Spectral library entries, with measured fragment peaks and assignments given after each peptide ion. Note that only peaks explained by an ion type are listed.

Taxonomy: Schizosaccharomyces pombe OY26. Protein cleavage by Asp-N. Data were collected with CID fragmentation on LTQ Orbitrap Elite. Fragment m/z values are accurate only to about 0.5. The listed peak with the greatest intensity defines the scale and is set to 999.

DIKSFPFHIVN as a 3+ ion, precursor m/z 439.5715
132.91 49 y1
201.03 54 a2
229.03 35 b2
355.30 187 y6-NH3++
363.76 128 y6++ or y9+++
486.92 41 b8++
543.43 185 b9++
544.92 87 y9++
573.30 33 b5-H2O
591.31 95 b5
592.24 21 b5 isotope
593.01 999 b10++
629.33 21 y5
709.35 32 y6-NH3
710.36 13 y6-NH3 isotope
726.39 22 y6
How sure: secure

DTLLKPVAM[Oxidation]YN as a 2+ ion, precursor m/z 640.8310
296.08 263 y2
312.15 355 b3-H2O
330.16 205 b3
443.22 613 b4 or y3
710.31 999 y6
711.25 294 y6 isotope
749.41 867 b7-H2O
767.50 321 b7
838.34 904 y7
839.32 208 y7 isotope
951.43 191 y8
985.50 607 b9
986.45 162 b9 isotope
How sure: secure

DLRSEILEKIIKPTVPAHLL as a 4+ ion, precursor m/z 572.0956
382.26 45 y3
543.20 131 b9++
599.65 206 b10++ or y16-H2O+++
601.32 111 b5 or y11++
635.67 179 b17+++
649.32 40 y6
665.42 54 y12++
681.36 999 b18+++
714.26 127 b6
720.12 93 b12++
827.43 78 b7
868.69 49 b15++
952.52 65 b17++
956.41 86 b8
How sure: secure